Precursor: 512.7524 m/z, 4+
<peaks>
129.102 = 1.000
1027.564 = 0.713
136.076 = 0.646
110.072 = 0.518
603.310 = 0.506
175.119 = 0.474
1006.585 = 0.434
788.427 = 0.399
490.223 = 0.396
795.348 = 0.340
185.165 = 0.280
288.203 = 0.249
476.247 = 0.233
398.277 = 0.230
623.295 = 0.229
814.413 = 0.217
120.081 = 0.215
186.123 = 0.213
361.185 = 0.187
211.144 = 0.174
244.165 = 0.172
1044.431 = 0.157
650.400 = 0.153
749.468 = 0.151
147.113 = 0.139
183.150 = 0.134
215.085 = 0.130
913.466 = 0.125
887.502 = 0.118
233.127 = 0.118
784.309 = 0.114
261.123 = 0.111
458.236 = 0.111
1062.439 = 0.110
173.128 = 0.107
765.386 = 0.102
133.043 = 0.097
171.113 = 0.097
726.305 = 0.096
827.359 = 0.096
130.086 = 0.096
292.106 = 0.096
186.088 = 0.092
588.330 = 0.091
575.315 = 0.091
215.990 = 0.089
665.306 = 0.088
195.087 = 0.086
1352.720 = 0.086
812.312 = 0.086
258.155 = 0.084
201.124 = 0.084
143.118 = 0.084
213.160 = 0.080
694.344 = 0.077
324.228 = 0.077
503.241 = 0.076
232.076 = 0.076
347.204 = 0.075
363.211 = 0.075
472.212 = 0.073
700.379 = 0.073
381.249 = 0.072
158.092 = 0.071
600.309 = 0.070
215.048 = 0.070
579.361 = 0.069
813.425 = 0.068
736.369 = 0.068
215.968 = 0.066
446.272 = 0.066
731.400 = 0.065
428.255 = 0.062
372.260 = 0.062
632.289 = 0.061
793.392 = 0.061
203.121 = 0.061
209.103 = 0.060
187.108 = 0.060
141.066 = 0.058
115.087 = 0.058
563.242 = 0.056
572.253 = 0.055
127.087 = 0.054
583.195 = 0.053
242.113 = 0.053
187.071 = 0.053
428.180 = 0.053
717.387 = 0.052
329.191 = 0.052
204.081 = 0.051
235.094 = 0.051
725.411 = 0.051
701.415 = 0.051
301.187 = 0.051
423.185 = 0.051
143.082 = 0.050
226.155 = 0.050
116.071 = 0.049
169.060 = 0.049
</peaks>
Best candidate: M[Oxidation]SGGD[Dehydrated]HIHAGTVVGKLEGER [about even]; or M[Oxidation]S[Dehydrated]GGDHIHAGTVVGKLEGER [less likely]; or M[Oxidation]SGGDHIHAGT[Dehydrated]VVGKLEGER [less likely]; or MS[Dehydrated]GGDH[Oxidation]IHAGTVVGKLEGER [less likely]
Localization is not certain.
Labelled peaks for the first candidate:
110.072 → immonium H
158.092 → y1-NH3
175.119 → y1
292.106 → int. GD[Dehydrated]H
361.185 → y3
363.211 → y10³⁺
398.277 → int. VGKL
472.212 → y4-H2O
490.223 → y4
572.253 → b12-H2O²⁺
583.195 → b6
603.310 → y5
731.400 → y6
788.427 → y7
887.502 → y8
1044.431 → b11-H2O
1062.439 → b11
1352.720 → y13

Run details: The sample analysed here came from Brachypodium distachyon. Sample details: material: leaf; health: healthy; extract: co-immunoprecipitation eluate, in-gel trypsin digest. The digest was prepared with trypsin. The instrument was Q Exactive HF. Processing: isotope clusters collapsed and converted to charge 1; other peaks left as measured.